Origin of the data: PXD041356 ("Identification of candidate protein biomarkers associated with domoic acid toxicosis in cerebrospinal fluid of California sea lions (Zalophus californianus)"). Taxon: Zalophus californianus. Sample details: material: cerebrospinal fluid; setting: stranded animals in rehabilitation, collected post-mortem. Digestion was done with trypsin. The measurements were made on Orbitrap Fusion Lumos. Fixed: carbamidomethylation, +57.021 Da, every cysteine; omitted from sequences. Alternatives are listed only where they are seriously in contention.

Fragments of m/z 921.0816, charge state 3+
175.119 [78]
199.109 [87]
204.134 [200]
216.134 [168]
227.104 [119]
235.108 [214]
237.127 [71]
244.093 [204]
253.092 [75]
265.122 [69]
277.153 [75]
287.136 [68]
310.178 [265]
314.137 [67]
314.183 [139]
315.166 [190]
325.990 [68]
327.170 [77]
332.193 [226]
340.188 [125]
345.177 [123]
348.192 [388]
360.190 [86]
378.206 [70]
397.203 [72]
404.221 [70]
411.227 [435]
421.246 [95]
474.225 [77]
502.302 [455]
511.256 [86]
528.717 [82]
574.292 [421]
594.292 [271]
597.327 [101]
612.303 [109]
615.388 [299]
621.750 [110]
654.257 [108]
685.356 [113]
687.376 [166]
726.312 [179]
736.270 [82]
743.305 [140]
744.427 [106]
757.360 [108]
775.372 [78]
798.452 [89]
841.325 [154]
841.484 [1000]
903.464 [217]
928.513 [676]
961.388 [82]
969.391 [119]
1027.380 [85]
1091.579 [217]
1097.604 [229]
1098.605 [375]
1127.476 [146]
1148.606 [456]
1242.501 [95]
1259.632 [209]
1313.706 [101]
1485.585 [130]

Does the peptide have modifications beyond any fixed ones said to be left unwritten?
Yes. To report: deamidation on N5.

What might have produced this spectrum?
SKEEN[+0.9840]HDQSADQDQGYSPELGLQGK
Assignment confidence: 0.95

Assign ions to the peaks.
199.109 (b2-NH3); 204.134 (y2); 216.134 (b2); 227.104 (int. PE); 244.093 (int. DQ); 287.136 (int. QSA); 314.137 (int. SPE); 314.183 (y3-H2O); 315.166 (y3-NH3); 327.170 (b3-H2O); 332.193 (y3); 340.188 (int. PEL); 345.177 (b3); 421.246 (y8^2); 474.225 (b4); 502.302 (y5); 528.717 (b9^2); 615.388 (y6); 621.750 (b11^2); 726.312 (b6); 743.305 (b13^2); 744.427 (y7); 841.325 (b7); 841.484 (y8); 928.513 (y9); 969.391 (b8); 1091.579 (y10); 1127.476 (b10); 1148.606 (y11); 1242.501 (b11); 1259.632 (y12-NH3); 1485.585 (b13)